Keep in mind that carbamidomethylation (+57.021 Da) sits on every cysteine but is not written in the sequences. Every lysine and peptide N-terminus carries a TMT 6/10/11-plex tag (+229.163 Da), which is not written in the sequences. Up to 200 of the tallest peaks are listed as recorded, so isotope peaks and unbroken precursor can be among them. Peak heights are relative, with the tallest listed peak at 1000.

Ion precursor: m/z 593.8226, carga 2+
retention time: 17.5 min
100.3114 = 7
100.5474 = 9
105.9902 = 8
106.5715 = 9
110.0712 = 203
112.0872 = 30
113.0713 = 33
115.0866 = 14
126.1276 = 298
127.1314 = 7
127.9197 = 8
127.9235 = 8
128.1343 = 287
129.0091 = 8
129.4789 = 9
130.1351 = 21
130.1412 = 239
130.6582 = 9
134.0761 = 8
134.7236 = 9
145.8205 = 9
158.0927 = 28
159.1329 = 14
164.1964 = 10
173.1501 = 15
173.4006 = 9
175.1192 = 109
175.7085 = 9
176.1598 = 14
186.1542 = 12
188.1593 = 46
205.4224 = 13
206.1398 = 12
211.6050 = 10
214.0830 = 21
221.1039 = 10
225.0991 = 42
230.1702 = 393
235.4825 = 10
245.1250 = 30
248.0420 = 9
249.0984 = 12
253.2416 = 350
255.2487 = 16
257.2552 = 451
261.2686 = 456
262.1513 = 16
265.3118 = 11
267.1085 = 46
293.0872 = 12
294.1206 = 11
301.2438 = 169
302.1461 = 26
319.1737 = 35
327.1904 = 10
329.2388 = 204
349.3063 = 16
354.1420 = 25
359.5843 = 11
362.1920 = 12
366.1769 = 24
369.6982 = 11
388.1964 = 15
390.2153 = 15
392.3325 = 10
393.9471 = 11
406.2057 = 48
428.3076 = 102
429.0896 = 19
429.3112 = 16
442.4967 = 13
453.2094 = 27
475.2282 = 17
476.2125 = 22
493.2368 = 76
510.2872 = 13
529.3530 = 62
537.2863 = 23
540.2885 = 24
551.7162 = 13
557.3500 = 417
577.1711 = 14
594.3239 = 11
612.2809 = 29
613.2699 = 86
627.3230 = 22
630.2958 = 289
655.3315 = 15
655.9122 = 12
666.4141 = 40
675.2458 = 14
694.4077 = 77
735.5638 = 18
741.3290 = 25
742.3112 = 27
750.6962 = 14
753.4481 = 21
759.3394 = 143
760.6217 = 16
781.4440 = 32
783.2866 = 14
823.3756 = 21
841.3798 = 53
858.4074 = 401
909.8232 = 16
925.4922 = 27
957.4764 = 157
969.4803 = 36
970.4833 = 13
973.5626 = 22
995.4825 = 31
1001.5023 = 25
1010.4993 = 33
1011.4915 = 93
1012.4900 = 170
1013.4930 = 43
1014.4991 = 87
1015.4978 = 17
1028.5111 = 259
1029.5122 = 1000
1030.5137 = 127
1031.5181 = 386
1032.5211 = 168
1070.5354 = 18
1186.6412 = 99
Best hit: VVEHSSGSR
Confidence in the match: almost certain
Lower-ranked matches: none
Mods: only the fixed ones
Elemental formula: C46[13C]4H84N15[15N]O17
Monoisotopic mass: 1185.6305 Da
Error: +0.1 ppm
Order not fixed by the main ion series: none
Assigned peaks: b3 557.3500; y8 858.4074; intact tag 230.1702; reporter 126.1276; y6 630.2958; reporter 128.1343; reporter 130.1412; b1 329.2388; immonium H 110.0712; a1 301.2438; y7 759.3394; y1 175.1192; b2 428.3076; p 1186.6412; y6-NH3 613.2699; b4 694.4077; y5 493.2368; a3 529.3530; y8-NH3 841.3798; y4 406.2057; a4 666.4141; y3 319.1737; b5 781.4440; immonium R-NH3 112.0872; y2-NH3 245.1250; y6-H2O 612.2809; y1-NH3 158.0927; y7-NH3 742.3112; internal-VEHS 453.2094; b7 925.4922; y3-NH3 302.1461; y7-H2O 741.3290; internal-EHS 354.1420; internal-VEH 366.1769; y5-NH3 476.2125; reporter 130.1351; a5 753.4481; y5-H2O 475.2282; b2 13C 429.3112; y2 262.1513; y4-H2O 388.1964; reporter 127.1314

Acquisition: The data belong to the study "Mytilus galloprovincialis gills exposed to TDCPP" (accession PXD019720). The analysed material came from Mytilus galloprovincialis. Recorded for this sample: run type: fraction series; material: gills; mixed conditions: control, solvent control (acetone) and TDCPP 10 µg/L at 7 and 28 days; extract: high pH reversed-phase peptide fraction; fraction: fraction 6. Digest: trypsin. Note that the instrument was LTQ Orbitrap Elite.